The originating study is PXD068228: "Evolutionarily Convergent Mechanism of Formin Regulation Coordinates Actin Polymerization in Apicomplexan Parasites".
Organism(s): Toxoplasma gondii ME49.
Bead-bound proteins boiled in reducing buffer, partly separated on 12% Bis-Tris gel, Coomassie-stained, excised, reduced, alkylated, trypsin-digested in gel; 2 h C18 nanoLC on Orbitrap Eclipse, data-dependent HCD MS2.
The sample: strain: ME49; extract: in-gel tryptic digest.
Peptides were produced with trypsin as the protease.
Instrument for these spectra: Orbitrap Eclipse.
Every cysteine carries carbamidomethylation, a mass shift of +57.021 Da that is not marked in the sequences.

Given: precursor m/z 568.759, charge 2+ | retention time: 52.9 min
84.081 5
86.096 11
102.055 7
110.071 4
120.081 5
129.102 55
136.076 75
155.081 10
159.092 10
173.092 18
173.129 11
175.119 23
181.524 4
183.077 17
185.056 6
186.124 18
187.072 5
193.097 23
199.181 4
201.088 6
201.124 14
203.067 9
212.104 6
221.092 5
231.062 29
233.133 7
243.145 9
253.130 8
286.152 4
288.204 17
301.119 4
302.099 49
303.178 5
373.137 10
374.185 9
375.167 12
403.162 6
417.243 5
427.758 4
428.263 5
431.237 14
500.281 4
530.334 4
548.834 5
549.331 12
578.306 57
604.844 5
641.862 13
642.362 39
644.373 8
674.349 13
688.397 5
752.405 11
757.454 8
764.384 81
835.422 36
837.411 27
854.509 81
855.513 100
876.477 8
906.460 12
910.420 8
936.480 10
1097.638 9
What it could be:
- DDAAWFQQR (firm)
Calculated monoisotopic mass: 1135.5047 Da | Neutral mass: 1135.503 Da | Order not shown by the fragments: none
Fragment matches:
764.384	y5
578.306	y4
302.099	b3
835.422	y6
231.062	b2
175.119	y1
431.237	y3
906.460	y7
159.092	immonium W
373.137	b4
203.067	a2
374.185	y5-NH3++
303.178	y2
120.081	immonium F
286.152	y2-NH3
Another precursor seems to contribute: SLVYSSPLDR/2 at m/z 568.80, with b2 201.124, y4 500.281, y6 674.349, y7 837.411, y8 936.480